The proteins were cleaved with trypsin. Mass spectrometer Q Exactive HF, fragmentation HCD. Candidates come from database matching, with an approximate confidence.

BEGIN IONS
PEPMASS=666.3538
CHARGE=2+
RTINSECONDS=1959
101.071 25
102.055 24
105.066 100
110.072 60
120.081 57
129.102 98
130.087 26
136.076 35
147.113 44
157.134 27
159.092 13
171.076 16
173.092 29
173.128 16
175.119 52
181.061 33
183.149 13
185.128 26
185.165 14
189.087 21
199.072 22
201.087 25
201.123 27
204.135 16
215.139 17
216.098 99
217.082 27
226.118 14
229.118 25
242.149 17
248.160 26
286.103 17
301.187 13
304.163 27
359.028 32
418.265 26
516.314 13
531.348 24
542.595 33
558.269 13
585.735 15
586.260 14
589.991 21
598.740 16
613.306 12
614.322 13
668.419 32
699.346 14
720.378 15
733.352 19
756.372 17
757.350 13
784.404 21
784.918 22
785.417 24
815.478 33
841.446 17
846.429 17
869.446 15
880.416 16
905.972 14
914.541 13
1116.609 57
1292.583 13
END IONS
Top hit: SQSDVFHLGLTK, probability 99%
Modifications: none
Calculated monoisotopic mass: 1330.6881 Da
Precursor mass error: +3.7 ppm
Intensity explained: 37%
Cleavages seen: 7 of 11
Order not shown by the fragments: S1-Q2, S3-D4, F6-H7, G9-L10
Labelled peaks: 147.113 -> y1; 248.160 -> y2; 418.265 -> y4; 531.348 -> y5; 815.478 -> y7; 914.541 -> y8; 1116.609 -> y10; 216.098 -> b2; 129.102 -> y1-H2O; 130.087 -> y1-NH3; 614.322 -> y11-NH3²⁺; 199.072 -> b2-NH3; 286.103 -> b3-NH3; 101.071 -> immonium Q; 110.072 -> immonium H; 120.081 -> immonium F